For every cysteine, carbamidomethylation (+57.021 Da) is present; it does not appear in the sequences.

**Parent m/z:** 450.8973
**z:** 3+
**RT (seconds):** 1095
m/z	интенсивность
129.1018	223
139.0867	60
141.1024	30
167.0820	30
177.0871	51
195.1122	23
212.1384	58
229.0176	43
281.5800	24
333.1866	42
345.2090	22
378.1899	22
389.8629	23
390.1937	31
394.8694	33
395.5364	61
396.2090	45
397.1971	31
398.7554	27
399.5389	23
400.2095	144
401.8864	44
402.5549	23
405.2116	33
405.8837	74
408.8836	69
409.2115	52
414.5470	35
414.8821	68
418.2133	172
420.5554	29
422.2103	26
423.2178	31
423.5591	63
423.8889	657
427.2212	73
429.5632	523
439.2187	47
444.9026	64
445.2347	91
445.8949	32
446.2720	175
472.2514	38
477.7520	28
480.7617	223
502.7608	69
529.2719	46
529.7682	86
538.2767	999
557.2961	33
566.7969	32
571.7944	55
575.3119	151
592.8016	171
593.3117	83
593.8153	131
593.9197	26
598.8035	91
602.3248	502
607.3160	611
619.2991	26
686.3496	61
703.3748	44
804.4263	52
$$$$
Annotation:
- y2 +SA, 177.0871
- y3 +R, 333.1866
- y4 +L, 446.2720
- y5 +E, 575.3119
- y6 +Q, 703.3748
- y7 +T, 804.4263
- y8++ +R, 480.7617
- y9++ +D, 538.2767
- y10++ +K, 602.3248
- y10+++, 401.8864
- y5-H2O, 557.2961
- y6-NH3, 686.3496
- y8-NH3++, 472.2514
- y9-H2O++, 529.2719
- y9-NH3++, 529.7682
- y10-H2O++, 593.3117
- y10-NH3++, 593.8153
- b2-CH4SO, 212.1384
- parent-CH4SO+++, 429.5632
- parent-H2O+++, 444.9026
- parent-H2O+++ isotope, 445.2347
Match: M[+15.9949]KDRTQELRSA
Probability: 99%
Modified residues: oxidation on M1; Backbone bonds with an ion: 9 of 10; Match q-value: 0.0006; Residues the ladder does not order: S10-A11

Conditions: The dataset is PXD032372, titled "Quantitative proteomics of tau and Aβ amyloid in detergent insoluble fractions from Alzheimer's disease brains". Organism: Homo sapiens. Experimental condition: material: frontal cortex; clinical group: Alzheimer's disease. Proteolysis: Lys-N. Instrument and fragmentation method: Orbitrap Eclipse, HCD.